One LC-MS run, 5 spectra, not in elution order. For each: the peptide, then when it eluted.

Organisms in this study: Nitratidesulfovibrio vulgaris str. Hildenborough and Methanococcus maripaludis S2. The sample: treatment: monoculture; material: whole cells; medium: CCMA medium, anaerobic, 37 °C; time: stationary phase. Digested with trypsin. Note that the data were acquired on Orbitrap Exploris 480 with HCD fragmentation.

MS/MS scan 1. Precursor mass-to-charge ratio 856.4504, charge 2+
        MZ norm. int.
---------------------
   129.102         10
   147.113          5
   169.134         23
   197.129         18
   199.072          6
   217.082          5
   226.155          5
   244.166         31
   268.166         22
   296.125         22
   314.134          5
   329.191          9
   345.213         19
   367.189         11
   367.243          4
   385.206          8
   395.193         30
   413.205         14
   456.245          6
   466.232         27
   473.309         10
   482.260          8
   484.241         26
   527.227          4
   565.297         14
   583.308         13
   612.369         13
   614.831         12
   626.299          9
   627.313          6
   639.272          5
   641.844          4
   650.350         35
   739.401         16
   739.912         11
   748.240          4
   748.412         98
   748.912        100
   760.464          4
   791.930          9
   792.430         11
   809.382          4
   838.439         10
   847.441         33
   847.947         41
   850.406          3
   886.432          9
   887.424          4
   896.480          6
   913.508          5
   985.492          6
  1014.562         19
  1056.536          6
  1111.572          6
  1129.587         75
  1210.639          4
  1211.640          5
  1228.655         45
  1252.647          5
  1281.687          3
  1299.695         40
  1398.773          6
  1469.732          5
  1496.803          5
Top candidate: ESPVAVDTH(+15.99)STVKTPK, 0.90
Peak identities: 129.102 -> y1-18, 147.113 -> y1, 169.134 -> int(PV-28), 197.129 -> int(PV), 199.072 -> b2-18, 217.082 -> b2, 226.155 -> y2-18, 244.166 -> y2, 268.166 -> int(PVA), 296.125 -> b3-18, 314.134 -> b3, 345.213 -> y3, 385.206 -> a4, 395.193 -> b4-18, 413.205 -> b4, 456.245 -> a5, 466.232 -> b5-18, 473.309 -> y4, 482.260 -> int(PVAVD), 484.241 -> b5, 565.297 -> y10^2, 583.308 -> b6, 614.831 -> y11^2, 641.844 -> y12-17^2, 650.350 -> y12^2, 739.401 -> y14-18^2, 748.412 -> y14^2, 748.912 -> y14^2 13C, 760.464 -> y7, 791.930 -> y15^2, 792.430 -> y15^2 13C, 847.441 -> precursor-18^2, 847.947 -> precursor-18^2 13C, 896.480 -> y8-17, 913.508 -> y8, 1014.562 -> y9, 1111.572 -> y10-18, 1129.587 -> y10, 1210.639 -> y11-18, 1211.640 -> y11-17, 1228.655 -> y11, 1281.687 -> y12-18, 1299.695 -> y12, 1398.773 -> y13
Retention time: 13.9 min

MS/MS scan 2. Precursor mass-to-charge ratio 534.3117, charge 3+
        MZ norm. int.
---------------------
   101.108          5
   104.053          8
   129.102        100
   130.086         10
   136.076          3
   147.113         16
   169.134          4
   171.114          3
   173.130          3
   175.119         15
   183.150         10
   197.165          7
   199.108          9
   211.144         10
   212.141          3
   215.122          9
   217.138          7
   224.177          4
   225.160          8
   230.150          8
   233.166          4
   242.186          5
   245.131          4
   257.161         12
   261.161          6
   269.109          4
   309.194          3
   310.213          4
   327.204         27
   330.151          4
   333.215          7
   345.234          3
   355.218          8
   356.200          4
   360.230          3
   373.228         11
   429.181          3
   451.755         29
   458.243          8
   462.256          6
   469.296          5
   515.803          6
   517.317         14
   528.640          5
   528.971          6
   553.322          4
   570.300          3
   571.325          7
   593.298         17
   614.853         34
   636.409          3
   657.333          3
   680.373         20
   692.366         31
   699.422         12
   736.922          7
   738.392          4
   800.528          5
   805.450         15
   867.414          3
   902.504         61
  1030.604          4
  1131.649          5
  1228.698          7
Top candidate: KLMPTKPLVMESVK, 0.99
Peak identities: 101.108 -> a1, 104.053 -> immonium M, 129.102 -> y1-18, 130.086 -> y1-17, 147.113 -> y1, 171.114 -> int(PT-28), 183.150 -> int(PL-28), 199.108 -> int(PT), 211.144 -> int(PL), 212.141 -> int(TK-18), 217.138 -> int(LM-28), 224.177 -> b2-18, 225.160 -> b2-17, 230.150 -> int(TK), 242.186 -> b2, 245.131 -> int(LM), 309.194 -> int(PTK-18), 310.213 -> int(PLV), 327.204 -> int(PTK), 330.151 -> int(MPT), 333.215 -> y3, 345.234 -> a3, 355.218 -> b3-18, 356.200 -> b3-17, 373.228 -> b3, 451.755 -> y8^2, 458.243 -> int(MPTK), 462.256 -> y4, 515.803 -> y9^2, 528.640 -> precursor-17^3, 528.971 -> precursor-17^3 13C, 553.322 -> b5-18, 570.300 -> int(PLVME), 571.325 -> b5, 593.298 -> y5, 614.853 -> y11^2, 636.409 -> int(PTKPLV), 657.333 -> int(PLVMES), 680.373 -> y12^2, 692.366 -> y6, 699.422 -> b6, 736.922 -> y13^2, 805.450 -> y7, 902.504 -> y8, 1030.604 -> y9, 1131.649 -> y10, 1228.698 -> y11
Retention time: 19.2 min

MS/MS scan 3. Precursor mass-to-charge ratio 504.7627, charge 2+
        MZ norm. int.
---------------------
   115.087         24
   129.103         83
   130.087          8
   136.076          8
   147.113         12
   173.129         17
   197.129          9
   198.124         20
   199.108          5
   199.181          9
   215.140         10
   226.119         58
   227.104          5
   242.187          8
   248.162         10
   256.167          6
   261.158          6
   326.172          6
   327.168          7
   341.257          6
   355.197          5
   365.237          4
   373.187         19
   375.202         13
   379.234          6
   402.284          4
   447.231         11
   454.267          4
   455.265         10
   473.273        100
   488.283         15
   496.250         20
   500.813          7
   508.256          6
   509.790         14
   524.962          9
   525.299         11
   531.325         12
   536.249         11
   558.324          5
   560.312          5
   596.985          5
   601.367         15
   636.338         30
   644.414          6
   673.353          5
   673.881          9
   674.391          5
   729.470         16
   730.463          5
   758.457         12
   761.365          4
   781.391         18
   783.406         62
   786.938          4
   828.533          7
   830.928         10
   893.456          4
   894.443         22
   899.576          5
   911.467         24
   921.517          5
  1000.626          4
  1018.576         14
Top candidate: PQFYPGATK, 0.99
Peak identities: 129.103 -> y1-18, 130.087 -> y1-17, 136.076 -> immonium Y, 147.113 -> y1, 198.124 -> a2, 226.119 -> b2, 248.162 -> y2, 327.168 -> int(PGAT), 373.187 -> b3, 447.231 -> y8-18^2, 455.265 -> y5-18, 473.273 -> y5, 496.250 -> precursor-17^2, 508.256 -> a4, 536.249 -> b4, 636.338 -> y6, 761.365 -> b7, 783.406 -> y7, 893.456 -> y8-18, 894.443 -> y8-17, 911.467 -> y8
Retention time: 24.4 min

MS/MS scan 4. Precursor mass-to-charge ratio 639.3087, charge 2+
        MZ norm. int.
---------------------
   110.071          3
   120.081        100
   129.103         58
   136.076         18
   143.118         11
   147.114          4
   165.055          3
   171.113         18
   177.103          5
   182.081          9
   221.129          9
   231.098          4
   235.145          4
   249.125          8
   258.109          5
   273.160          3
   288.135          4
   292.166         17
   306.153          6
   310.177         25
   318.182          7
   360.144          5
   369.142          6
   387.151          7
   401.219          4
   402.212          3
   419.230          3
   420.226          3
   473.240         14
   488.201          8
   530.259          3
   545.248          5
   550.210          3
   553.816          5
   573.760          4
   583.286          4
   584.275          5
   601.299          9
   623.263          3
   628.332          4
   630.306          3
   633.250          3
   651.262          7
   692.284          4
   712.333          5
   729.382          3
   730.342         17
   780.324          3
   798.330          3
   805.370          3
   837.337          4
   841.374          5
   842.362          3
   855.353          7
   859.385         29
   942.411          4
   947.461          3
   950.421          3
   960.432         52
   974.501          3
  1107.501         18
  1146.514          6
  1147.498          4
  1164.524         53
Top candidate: LGFTEEQYKY, 0.99
Peak identities: 120.081 -> immonium F, 136.076 -> immonium Y, 143.118 -> a2, 171.113 -> b2, 182.081 -> y1, 221.129 -> int(FT-28), 231.098 -> int(TE), 249.125 -> int(FT), 258.109 -> int(EQ), 292.166 -> y2-18, 310.177 -> y2, 318.182 -> b3, 360.144 -> int(TEE), 369.142 -> int(EEQ-18), 387.151 -> int(EEQ), 401.219 -> b4-18, 419.230 -> b4, 420.226 -> int(QYK), 473.240 -> y3, 488.201 -> int(TEEQ), 530.259 -> b5-18, 545.248 -> y8-18^2, 573.760 -> y9-18^2, 583.286 -> y4-18, 584.275 -> y4-17, 601.299 -> y4, 630.306 -> precursor-18^2, 712.333 -> y5-18, 730.342 -> y5, 805.370 -> b7, 841.374 -> y6-18, 842.362 -> y6-17, 859.385 -> y6, 950.421 -> b8-18, 960.432 -> y7, 1107.501 -> y8, 1146.514 -> y9-18, 1147.498 -> y9-17, 1164.524 -> y9
Retention time: 26.9 min

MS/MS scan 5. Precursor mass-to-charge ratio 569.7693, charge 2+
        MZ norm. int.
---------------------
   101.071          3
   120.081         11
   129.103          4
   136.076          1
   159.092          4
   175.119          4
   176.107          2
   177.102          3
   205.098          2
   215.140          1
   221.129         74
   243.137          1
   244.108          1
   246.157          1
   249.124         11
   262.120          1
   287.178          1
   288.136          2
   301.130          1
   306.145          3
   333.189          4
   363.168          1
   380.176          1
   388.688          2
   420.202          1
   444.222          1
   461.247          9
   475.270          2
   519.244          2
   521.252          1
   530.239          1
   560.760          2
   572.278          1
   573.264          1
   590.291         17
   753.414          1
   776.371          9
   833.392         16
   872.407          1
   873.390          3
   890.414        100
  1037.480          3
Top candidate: TFGGWEQSAR, 0.99
Peak identities: 101.071 -> immonium Q, 120.081 -> immonium F, 159.092 -> immonium W, 175.119 -> y1, 177.102 -> int(FG-28), 205.098 -> int(FG), 221.129 -> a2, 244.108 -> int(GW), 246.157 -> y2, 249.124 -> b2, 262.120 -> int(FGG), 288.136 -> b3-18, 301.130 -> int(GGW), 306.145 -> b3, 333.189 -> y3, 363.168 -> b4, 380.176 -> y6-17^2, 388.688 -> y6^2, 444.222 -> y4-17, 461.247 -> y4, 519.244 -> y9^2, 560.760 -> precursor-18^2, 572.278 -> y5-18, 573.264 -> y5-17, 590.291 -> y5, 776.371 -> y6, 833.392 -> y7, 872.407 -> y8-18, 873.390 -> y8-17, 890.414 -> y8, 1037.480 -> y9
Retention time: 22.2 min